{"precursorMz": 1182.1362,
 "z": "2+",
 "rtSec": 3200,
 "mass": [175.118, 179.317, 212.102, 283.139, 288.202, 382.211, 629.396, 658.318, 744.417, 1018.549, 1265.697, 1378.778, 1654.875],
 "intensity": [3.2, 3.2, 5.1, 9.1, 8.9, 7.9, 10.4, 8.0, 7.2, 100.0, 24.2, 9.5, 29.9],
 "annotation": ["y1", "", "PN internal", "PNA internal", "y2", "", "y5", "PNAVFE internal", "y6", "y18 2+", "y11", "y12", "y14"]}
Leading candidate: DVIPNAVFEIGHDVIDVLELR (90%)
PTMs: none
Formula: C107H171N27O33
Monoisotopic mass: 2362.2533 Da
Explained intensity: 95%
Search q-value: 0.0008
Order not fixed by the main ion series: D1-I3, P4-V7, F8-E9, G11-I15, V17-E19

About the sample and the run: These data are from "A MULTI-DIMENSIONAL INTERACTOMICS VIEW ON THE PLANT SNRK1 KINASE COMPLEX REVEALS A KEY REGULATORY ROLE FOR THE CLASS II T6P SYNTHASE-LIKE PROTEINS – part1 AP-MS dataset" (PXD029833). The sample was prepared from Arabidopsis thaliana. Protein cleavage by trypsin.